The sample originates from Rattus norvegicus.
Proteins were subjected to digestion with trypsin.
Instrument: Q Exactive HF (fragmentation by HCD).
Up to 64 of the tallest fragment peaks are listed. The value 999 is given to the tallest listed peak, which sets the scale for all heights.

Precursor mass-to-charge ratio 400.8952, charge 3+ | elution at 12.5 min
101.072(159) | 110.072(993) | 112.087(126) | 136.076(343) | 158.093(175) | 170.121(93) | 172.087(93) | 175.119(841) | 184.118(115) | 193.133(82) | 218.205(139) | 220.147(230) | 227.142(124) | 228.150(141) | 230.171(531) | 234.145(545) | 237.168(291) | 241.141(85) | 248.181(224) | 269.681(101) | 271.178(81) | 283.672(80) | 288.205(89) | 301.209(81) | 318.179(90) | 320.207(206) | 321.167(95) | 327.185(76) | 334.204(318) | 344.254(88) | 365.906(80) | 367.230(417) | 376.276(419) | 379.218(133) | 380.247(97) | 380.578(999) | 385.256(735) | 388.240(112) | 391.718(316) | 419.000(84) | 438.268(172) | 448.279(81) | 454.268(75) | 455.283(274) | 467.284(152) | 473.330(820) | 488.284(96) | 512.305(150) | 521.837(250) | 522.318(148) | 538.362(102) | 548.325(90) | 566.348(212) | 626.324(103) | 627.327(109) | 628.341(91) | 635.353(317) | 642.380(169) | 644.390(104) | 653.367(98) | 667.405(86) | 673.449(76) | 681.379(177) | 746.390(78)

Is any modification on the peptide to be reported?
Yes; a TMT 6/10/11-plex tag on the N-terminus.

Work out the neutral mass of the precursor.
First m/z − 1.00728, then × 3: 1199.664 Da.

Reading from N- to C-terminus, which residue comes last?
It is arginine (R).

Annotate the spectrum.
imm Q	101.07
imm H	110.07
imm R-NH3	112.09
imm Y	136.08
y1-NH3	158.09
y1	175.12
b1++	184.12
y3++	193.13
intact tag	230.17
y2-NH3	271.18
b3++	283.67
y2	288.21
y5++	318.18
b4++	327.19
b1	367.23
y3	385.26
b2	438.27
y4	548.33
y5	635.35
b4	653.37
y6-NH3	746.39

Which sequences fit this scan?
[TMT6plex]-HAQSYPLR 99%

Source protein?
Serpin family F member 2 (Serpinf2, A0A8I6AQI7), residues 339 to 346.

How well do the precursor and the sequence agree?
Expected m/z 400.8944; deviation +2.0 ppm.